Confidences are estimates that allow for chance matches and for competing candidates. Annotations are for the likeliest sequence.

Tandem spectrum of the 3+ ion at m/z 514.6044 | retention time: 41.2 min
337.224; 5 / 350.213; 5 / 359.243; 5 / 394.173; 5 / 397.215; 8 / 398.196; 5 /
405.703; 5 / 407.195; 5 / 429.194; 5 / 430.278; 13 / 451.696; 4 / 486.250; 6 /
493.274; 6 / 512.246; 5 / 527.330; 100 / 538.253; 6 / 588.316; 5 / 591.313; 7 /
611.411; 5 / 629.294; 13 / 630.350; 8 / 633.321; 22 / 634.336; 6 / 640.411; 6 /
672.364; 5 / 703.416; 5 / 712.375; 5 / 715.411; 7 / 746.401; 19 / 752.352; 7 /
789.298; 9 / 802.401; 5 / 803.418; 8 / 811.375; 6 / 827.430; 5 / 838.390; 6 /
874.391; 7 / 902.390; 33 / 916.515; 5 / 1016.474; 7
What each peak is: y3 (359.243), y4 (430.278), b8++ (451.696), parent-CH4SO+++ (493.274), y5 (527.330), y6 (640.411), b7 (789.298), b8-CH4SO (838.390), a8 (874.391), b8 (902.390)
Matches:
#1 M[Oxidation]DDKPGELIPAALR - leaning
#2 MDDKP[Oxidation]GELIPAALR - doubtful

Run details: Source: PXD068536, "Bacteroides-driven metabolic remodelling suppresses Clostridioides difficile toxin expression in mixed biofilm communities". The sample derives from Phocaeicola dorei CL02T00C15. Conditions of this sample: strain: CL02T00C15; medium: SAB+ broth. Protease: trypsin. Acquisition instrument: timsTOF Pro.